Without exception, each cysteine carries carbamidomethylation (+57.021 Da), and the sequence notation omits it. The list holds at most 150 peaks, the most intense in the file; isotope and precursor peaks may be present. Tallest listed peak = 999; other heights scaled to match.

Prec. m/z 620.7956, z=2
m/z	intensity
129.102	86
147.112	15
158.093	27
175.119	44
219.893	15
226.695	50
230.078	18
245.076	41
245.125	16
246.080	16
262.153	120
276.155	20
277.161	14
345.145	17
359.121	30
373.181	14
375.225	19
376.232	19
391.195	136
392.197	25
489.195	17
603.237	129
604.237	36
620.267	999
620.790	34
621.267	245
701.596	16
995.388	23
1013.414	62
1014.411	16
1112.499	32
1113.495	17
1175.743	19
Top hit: KVETYNDESR (99%)
Mods: none
Elemental formula: C51H81N15O21
Calculated monoisotopic mass: 1239.5731 Da
Precursor mass error: +2.8 ppm
Share of listed intensity explained: 34%
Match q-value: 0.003
Protein match: Replication protein A 70 kDa DNA-binding subunit (RPA1, P27694)
Organism: Homo sapiens
Peptide ends: one end was not made by the enzyme
Peak annotations:
m/z 175.119: y1
m/z 262.153: y2
m/z 391.195: y3
m/z 1013.414: y8
m/z 1112.499: y9
m/z 158.093: y1-NH3
m/z 245.125: y2-NH3
m/z 373.181: y3-H2O
m/z 489.195: y4-NH3
m/z 603.237: y5-NH3
m/z 995.388: y8-H2O
m/z 230.078: internal ND
m/z 245.076: internal DE
m/z 359.121: internal NDE
m/z 246.080: internal DE iso1
m/z 392.197: y3 iso1
m/z 604.237: y5-NH3 iso1
m/z 1014.411: y8 iso1
m/z 1113.495: y9 iso1

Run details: organism=Homo sapiens. Sample conditions: strain: HEK293T; material: nuclear extract; extract: pull-down with biotinylated G4-containing core promoter DNA; treatment: vehicle (DMSO). Proteins were proteolysed with trypsin. Instrument used: Orbitrap Exploris 480. Fragmentation used: HCD.